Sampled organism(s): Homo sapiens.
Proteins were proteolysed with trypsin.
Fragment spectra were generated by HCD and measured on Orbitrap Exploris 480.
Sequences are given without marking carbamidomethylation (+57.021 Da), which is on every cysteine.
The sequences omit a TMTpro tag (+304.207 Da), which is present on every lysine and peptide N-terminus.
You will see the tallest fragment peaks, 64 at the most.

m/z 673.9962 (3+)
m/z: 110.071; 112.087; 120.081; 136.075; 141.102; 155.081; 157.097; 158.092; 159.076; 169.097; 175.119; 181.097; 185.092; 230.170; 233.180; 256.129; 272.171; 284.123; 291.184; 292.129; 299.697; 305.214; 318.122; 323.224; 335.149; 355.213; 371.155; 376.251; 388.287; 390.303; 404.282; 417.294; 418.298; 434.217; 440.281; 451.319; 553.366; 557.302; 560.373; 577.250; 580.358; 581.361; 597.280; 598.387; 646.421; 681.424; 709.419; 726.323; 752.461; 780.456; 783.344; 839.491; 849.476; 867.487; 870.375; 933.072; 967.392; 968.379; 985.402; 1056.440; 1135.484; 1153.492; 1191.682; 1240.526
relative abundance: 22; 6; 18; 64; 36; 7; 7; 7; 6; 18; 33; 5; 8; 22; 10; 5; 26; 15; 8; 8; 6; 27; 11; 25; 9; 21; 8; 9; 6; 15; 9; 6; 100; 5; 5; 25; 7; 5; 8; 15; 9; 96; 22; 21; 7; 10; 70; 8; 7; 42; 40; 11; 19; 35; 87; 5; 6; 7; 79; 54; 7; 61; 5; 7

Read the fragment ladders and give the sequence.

Precursor record: m/z 673.9962 | charge 3+ | neutral mass 2018.967 Da.

y series from the C-terminal end, starting value H2O + H+ (19.018):
y1 175.119: +156.101 = R
y2 335.149: +160.030 = C(+57.02)
y3 434.217: +99.068 = V
y4 597.280: +163.063 = Y
y5 726.323: +129.043 = E
y6 783.344: +57.021 = G
y7 870.375: +87.031 = S
y8 985.402: +115.027 = D
y9 1056.440: +71.038 = A
y10 1153.492: +97.052 = P
y11 1240.526: +87.034 = S
The last y ion falls 779.45 short of MH+, which corresponds to unidentified residues

b series | from N-terminus | start H+ (1.007):
b1 418.298: +417.291 = L/I with the terminal +304.21
b2 581.361: +163.063 = Y
b3 709.419: +128.058 = Q
b4 780.456: +71.037 = A
b5 867.487: +87.031 = S

Calculated mass 2018.969 Da; matched peptide LYQASPADSGEYVCR. The steps do not tell L from I, so the letters chosen there are not shown by the ladders.

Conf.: almost certain
Peaks accounted for: y1 at 175.119 | y2 at 335.149 | y3 at 434.217 | y4 at 597.280 | y5 at 726.323 | y6 at 783.344 | y7 at 870.375 | y8 at 985.402 | y9 at 1056.440 | y10 at 1153.492 | y10^2+ at 577.250 | y11 at 1240.526 | b1 at 418.298 | b2 at 581.361 | b3 at 709.419 | b4 at 780.456 | b5 at 867.487 | y1-NH3 at 158.092 | y2-NH3 at 318.122 | y8-H2O at 967.392 | y8-NH3 at 968.379 | y10-H2O at 1135.484 | b5-H2O at 849.476 | a1 at 390.303 | a2 at 553.366 | a3 at 681.424 | a4 at 752.461 | a5 at 839.491 | internal PA-CO at 141.102 | internal SP-CO at 157.097 | internal AS at 159.076 | internal PA at 169.097 | internal SP at 185.092 | internal ASP at 256.129 | internal PAD at 284.123 | internal YQ at 292.129 | internal SPAD at 371.155 | imm R-NH3 at 112.087 | imm Y at 136.075 | intact tag at 305.214